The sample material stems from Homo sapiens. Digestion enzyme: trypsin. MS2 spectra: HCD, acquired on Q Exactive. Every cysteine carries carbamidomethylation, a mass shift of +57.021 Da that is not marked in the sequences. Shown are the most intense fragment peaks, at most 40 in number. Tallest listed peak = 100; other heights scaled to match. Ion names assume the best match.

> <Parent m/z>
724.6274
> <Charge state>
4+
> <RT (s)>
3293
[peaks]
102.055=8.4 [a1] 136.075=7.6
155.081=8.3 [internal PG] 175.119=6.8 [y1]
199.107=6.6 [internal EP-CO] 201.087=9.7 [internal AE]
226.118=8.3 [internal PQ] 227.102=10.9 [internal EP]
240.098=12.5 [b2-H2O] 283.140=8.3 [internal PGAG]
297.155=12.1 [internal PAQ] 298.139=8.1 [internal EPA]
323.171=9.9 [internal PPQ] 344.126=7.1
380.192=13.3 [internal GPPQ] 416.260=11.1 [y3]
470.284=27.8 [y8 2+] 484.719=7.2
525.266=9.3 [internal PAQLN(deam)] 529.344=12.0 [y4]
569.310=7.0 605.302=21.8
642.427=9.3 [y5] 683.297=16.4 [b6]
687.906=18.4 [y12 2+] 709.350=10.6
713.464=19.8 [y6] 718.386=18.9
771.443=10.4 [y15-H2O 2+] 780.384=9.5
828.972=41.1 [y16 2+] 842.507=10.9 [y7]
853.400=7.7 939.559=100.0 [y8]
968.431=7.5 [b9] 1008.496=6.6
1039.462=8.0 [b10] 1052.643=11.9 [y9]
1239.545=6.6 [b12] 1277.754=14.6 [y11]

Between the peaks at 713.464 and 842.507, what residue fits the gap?
Subtraction gives 129.043, which matches the residue mass of glutamate (E) (129.043).

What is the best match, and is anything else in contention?
EQEPAQLN(deam)GAAEPGAGPPQLPEALLLQR
Certainty: probable, 95%